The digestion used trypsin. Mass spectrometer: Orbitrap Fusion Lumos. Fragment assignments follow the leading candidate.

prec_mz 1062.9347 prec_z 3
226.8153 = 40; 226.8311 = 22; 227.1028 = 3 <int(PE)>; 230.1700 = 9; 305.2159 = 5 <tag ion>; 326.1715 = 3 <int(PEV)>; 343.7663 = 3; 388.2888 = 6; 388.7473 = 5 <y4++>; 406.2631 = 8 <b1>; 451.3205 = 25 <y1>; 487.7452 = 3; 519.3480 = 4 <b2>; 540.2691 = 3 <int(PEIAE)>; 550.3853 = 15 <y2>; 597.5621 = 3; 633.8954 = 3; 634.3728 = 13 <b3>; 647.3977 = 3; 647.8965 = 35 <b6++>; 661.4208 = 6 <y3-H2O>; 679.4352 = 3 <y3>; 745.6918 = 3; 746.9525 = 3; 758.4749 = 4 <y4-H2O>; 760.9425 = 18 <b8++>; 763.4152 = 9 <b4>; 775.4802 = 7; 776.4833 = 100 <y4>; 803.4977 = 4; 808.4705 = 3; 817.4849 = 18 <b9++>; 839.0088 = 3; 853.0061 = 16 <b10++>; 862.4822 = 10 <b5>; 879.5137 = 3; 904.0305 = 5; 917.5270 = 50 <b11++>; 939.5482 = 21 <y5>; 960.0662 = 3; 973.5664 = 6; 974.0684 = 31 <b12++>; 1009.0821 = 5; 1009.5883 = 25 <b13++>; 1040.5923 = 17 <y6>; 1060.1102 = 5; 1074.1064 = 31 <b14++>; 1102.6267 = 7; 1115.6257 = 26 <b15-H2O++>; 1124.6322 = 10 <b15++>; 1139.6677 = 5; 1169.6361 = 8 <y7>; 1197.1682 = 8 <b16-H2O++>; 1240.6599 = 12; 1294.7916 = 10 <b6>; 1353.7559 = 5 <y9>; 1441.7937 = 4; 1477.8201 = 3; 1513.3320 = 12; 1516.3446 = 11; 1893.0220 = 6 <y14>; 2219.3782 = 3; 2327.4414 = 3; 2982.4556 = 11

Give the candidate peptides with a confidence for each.
- (tmtpro)-TLDEVK(tmtpro)PEIAELAETYPEVK(tmtpro): confident

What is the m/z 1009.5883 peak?
The peak at m/z 1009.5883 comes from b13++, that is, the first 13 residues (TLDEVKPEIAELA), charge 2+.

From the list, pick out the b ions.
b1, b2, b3, b4, b5, b6, b8, b9, b10, b11, b12, b13, b14 and b15.